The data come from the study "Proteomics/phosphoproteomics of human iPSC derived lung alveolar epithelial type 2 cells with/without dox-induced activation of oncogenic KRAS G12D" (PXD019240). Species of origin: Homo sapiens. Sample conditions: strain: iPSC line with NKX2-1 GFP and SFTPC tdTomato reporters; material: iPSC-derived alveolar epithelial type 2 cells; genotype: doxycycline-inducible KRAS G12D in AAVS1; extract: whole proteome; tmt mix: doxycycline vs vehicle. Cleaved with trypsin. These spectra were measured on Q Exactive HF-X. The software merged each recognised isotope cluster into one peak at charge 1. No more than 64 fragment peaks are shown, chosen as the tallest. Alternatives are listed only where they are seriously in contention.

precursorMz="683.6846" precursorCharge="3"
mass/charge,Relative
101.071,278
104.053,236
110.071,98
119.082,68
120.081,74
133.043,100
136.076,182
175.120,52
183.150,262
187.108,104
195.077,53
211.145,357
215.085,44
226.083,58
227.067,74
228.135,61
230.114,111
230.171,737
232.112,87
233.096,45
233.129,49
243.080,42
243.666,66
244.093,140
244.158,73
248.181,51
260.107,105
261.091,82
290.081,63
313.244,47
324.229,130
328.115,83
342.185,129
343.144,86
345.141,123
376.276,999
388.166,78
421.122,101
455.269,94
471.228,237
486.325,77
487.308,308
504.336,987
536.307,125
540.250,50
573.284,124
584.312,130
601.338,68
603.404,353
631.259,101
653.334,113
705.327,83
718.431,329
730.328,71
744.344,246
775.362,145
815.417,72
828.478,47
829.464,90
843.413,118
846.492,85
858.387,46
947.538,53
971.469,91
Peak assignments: imm(Q) = 101.071; imm(M) = 104.053; imm(C(cam)) = 133.043; a2 = 183.150; b2 = 211.145; internal MT-H2O = 215.085; internal VQ = 228.135; internal TQ = 230.114; whole tag = 230.171; internal C(+57.02)V-CO = 232.112; internal MT = 233.096; internal ME-H2O = 243.080; internal QD = 244.093; y2-NH3++ = 244.158; internal C(+57.02)V = 260.107; internal ME = 261.091; internal EC(+57.02) = 290.081; b3 = 324.229; internal PLM = 342.185; internal TQD = 345.141; y1 = 376.276; internal C(+57.02)VQ = 388.166; internal MEC(+57.02) = 421.122; b4 = 455.269; internal PLME = 471.228; y2-H2O = 486.325; y2-NH3 = 487.308; y2 = 504.336; b5 = 584.312; y3 = 603.404; internal PLMEC(+57.02) = 631.259; y4 = 718.431; internal PLMEC(+57.02)V = 730.328; b6 = 744.344; a7 = 815.417; y5-H2O = 828.478; y5-NH3 = 829.464; b7 = 843.413; y5 = 846.492; y6 = 947.538; b8 = 971.469
Putative peptide: LPLMEC(+57.02)VQMTQDVQK(+229.16)
Match confidence: 99%
Alternatives: -
Mods: carbamidomethylation on C6 and a TMT 6/10/11-plex tag on K15
Elemental formula: C84[13C]4H150N21[15N]O27S3
Calculated mass: 2048.0307 Da
Protein match: ATP-dependent 6-phosphofructokinase, platelet type (PFKP, Q01813)
Protein positions: 355-369
Order not fixed by the main ion series: L1-P2